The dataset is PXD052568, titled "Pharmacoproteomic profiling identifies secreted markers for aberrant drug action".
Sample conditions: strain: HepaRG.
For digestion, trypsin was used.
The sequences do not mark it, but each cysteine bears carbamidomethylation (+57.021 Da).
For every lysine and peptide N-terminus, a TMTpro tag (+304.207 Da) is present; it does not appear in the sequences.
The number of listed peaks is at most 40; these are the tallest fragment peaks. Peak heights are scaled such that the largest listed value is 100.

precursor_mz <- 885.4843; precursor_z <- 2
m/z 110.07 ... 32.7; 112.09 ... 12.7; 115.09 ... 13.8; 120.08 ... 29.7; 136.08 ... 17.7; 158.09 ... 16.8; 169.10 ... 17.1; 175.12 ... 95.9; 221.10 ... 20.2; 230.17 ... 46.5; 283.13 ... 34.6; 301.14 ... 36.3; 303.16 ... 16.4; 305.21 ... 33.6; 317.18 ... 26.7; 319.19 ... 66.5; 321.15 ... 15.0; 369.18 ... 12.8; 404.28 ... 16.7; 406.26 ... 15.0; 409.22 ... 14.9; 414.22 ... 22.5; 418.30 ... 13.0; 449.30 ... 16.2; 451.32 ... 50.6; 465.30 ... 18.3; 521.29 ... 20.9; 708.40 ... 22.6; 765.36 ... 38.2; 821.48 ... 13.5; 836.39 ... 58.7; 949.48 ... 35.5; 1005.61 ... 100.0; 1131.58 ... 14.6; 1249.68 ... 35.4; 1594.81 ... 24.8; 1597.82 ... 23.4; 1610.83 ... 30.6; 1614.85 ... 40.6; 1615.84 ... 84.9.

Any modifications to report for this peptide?
The answer is no.

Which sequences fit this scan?
TDEDAIISVLAYR
Confidence: almost certain

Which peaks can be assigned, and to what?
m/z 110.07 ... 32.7 none; 112.09 ... 12.7 R-NH3 immonium; 115.09 ... 13.8 none; 120.08 ... 29.7 none; 136.08 ... 17.7 Y immonium; 158.09 ... 16.8 y1-NH3; 169.10 ... 17.1 none; 175.12 ... 95.9 y1; 221.10 ... 20.2 none; 230.17 ... 46.5 none; 283.13 ... 34.6 none; 301.14 ... 36.3 none; 303.16 ... 16.4 none; 305.21 ... 33.6 tag ion; 317.18 ... 26.7 none; 319.19 ... 66.5 none; 321.15 ... 15.0 none; 369.18 ... 12.8 none; 404.28 ... 16.7 none; 406.26 ... 15.0 b1; 409.22 ... 14.9 y3; 414.22 ... 22.5 none; 418.30 ... 13.0 none; 449.30 ... 16.2 none; 451.32 ... 50.6 none; 465.30 ... 18.3 none; 521.29 ... 20.9 b2; 708.40 ... 22.6 y6; 765.36 ... 38.2 b4; 821.48 ... 13.5 y7; 836.39 ... 58.7 b5; 949.48 ... 35.5 b6; 1005.61 ... 100.0 y9; 1131.58 ... 14.6 b8-H2O; 1249.68 ... 35.4 y11; 1594.81 ... 24.8 none; 1597.82 ... 23.4 none; 1610.83 ... 30.6 none; 1614.85 ... 40.6 none; 1615.84 ... 84.9 none.